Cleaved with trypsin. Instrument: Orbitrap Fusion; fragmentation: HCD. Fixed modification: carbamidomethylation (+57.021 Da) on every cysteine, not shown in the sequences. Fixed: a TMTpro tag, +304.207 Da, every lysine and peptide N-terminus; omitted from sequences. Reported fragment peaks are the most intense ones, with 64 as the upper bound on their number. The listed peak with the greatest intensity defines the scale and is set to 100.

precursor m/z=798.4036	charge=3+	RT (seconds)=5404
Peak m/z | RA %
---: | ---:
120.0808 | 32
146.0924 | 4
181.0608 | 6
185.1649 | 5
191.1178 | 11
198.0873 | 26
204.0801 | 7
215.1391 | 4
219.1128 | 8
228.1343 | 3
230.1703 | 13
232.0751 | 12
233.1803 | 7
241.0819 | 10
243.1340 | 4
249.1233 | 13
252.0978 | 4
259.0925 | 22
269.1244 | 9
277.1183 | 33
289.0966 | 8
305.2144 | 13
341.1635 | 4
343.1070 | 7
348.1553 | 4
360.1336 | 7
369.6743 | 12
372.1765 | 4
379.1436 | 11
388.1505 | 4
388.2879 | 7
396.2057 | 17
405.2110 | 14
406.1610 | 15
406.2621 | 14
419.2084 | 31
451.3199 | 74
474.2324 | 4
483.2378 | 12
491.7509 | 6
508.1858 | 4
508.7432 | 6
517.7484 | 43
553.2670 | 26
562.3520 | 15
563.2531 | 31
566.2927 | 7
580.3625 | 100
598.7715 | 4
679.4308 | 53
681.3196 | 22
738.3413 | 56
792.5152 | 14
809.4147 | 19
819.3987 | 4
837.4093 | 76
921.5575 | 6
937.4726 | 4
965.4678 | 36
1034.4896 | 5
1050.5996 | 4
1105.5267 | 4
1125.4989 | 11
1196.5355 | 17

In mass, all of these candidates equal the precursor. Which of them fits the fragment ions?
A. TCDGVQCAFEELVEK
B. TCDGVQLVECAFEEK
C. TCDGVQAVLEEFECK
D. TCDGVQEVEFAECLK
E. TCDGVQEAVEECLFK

Answer: A, TCDGVQCAFEELVEK. The counts of b and y ions that match are 14 for A, 8 for B, 7 for C, 7 for D and 7 for E.

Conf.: 99%
Annotated peaks:
  120.0808 immonium F
  191.1178 AF-CO internal
  204.0801 CA-CO internal
  215.1391 EL-CO internal
  219.1128 AF internal
  228.1343 VQ internal
  232.0751 CA internal
  241.0819 EE-H2O internal
  243.1340 EL internal
  249.1233 FE-CO internal
  259.0925 EE internal
  277.1183 FE internal
  289.0966 QC internal
  305.2144 whole tag
  348.1553 AFE internal
  360.1336 QCA internal
  372.1765 EEL internal
  379.1436 CAF internal
  388.1505 FEE-H2O internal
  406.1610 FEE internal
  406.2621 b1
  451.3199 y1
  508.1858 CAFE internal
  562.3520 y2-H2O
  566.2927 b2
  580.3625 y2
  679.4308 y3
  681.3196 b3
  738.3413 b4
  792.5152 y4
  809.4147 a5
  819.3987 b5-H2O
  837.4093 b5
  921.5575 y5
  937.4726 a6
  965.4678 b6
  1050.5996 y6
  1125.4989 b7
  1196.5355 b8